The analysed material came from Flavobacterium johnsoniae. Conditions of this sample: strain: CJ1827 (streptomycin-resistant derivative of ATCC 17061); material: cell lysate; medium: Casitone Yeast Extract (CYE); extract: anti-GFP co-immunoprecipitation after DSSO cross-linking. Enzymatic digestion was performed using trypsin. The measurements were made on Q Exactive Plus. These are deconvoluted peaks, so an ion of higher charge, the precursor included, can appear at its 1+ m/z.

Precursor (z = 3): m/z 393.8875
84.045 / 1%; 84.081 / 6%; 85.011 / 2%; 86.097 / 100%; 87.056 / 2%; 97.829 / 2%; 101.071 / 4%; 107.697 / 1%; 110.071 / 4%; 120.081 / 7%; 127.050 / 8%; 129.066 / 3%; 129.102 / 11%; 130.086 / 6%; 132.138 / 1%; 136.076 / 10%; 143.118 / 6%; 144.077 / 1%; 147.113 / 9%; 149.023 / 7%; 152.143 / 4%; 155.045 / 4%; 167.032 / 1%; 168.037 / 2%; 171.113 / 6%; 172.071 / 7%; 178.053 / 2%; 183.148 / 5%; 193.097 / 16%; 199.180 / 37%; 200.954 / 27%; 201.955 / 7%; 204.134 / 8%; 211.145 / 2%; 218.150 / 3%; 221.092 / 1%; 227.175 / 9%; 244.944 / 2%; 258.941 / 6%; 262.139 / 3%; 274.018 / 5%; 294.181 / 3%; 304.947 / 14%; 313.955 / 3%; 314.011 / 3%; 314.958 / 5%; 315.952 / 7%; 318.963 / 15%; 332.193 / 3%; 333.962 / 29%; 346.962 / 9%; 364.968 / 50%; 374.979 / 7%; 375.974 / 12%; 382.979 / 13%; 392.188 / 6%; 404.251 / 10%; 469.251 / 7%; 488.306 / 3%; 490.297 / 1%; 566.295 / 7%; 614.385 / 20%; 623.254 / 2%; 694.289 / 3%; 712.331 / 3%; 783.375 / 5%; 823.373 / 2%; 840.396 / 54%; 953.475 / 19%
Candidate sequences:
1. ILLGADQHNAK [0.99]
Mods: none
Formula: C51H86N16O16
Bond coverage: 8 of 10
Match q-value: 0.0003
Observed mass: 1178.641 Da
Stretches of unproven order: D6-Q7
Peak labels: 84.045 [imm Q-NH3], 84.081 [imm K-NH3], 86.097 [imm L/I], 87.056 [imm N], 101.071 [imm Q], 110.071 [imm H], 129.066 [int GA], 129.102 [y1-H2O+], 130.086 [y1-NH3+], 143.118 [int LG-CO], 147.113 [y1+], 171.113 [int LG], 199.180 [a2+], 218.150 [y2+], 227.175 [b2+], 332.193 [y3+], 392.188 [y7++], 469.251 [y4+], 712.331 [y6+], 783.375 [y7+], 823.373 [y8-NH3+], 840.396 [y8+], 953.475 [y9+]